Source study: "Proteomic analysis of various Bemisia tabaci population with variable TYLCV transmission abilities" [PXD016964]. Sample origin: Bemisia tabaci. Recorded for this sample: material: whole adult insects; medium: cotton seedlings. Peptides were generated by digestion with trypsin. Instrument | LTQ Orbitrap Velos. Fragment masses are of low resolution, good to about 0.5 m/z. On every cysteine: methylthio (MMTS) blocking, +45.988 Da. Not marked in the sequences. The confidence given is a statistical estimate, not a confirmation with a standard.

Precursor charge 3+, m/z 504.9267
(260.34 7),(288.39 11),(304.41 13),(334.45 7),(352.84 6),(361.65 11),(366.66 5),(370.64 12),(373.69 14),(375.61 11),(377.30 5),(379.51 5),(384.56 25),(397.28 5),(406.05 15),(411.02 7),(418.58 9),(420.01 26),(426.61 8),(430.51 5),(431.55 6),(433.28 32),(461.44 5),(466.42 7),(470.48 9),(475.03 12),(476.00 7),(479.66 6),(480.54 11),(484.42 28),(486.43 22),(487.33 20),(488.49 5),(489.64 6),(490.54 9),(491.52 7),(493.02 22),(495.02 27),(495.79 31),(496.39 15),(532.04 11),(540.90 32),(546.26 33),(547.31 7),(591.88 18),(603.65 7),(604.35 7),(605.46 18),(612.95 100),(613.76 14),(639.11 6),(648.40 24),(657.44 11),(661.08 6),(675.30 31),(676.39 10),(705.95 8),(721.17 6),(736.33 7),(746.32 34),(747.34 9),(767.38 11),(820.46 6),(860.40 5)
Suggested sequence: AKHESTIAELEER
How sure: near certain
Theoretical neutral mass: 1511.7580 Da | Matched intensity: 35% | Bonds covered: 6 of 12 | From protein: Myosin heavy chain, non-muscle (BEMITA_LOCUS4363, A0A9P0CAJ2) | Position in protein: 1029-1041
Peak identities:
y(6)++	373.69
b(8)++	420.01
y(3)	433.28
b(9)++	484.42
b(10)++	540.90
y(4)	546.26
y(4) isotope	547.31
b(11)++	605.46
y(11)-H2O++	648.40
y(11)++	657.44
y(5)	675.30
y(5) isotope	676.39
y(6)	746.32
y(6) isotope	747.34
b(7)	767.38